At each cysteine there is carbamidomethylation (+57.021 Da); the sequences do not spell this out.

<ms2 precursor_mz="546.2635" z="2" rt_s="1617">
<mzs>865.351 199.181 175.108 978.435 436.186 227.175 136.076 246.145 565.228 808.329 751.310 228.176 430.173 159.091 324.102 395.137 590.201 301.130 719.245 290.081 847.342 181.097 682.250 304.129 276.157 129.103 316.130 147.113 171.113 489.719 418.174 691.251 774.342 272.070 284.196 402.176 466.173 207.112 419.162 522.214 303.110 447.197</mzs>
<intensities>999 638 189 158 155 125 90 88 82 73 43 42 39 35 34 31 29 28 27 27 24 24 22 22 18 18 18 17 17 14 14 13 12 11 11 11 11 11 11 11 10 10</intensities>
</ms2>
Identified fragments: 129.103: y1-H2O, 147.113: y1, 159.091: W immonium, 171.113: internal IG, 199.181: a2, 227.175: b2, 272.070: internal EC-H2O, 276.157: y2, 284.196: b3, 290.081: internal EC, 301.130: internal GGW, 316.130: internal WE, 418.174: y3-H2O, 419.162: y3-NH3, 430.173: internal GGWE, 436.186: y3, 489.719: y8++, 565.228: y4, 751.310: y5, 808.329: y6, 847.342: y7-H2O, 865.351: y7, 978.435: y8
Putative peptide: IIGGWECEK
Confidence: secure
PTMs: only the fixed ones
Elemental formula: C48H74N12O15S
Error: +0.7 ppm
Explained intensity: 79%
Bond coverage: 8 of 8
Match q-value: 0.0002
Source protein: Kallikrein-1E2 (KLK1E2, Q6H321)
Location: 25-33
Species: Equus caballus

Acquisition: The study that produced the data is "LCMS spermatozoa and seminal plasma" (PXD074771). Biological source: Equus caballus. Sample conditions: material: spermatozoa (semen pellet). The digesting enzyme was trypsin. MS/MS on Q Exactive HF, fragmentation by HCD.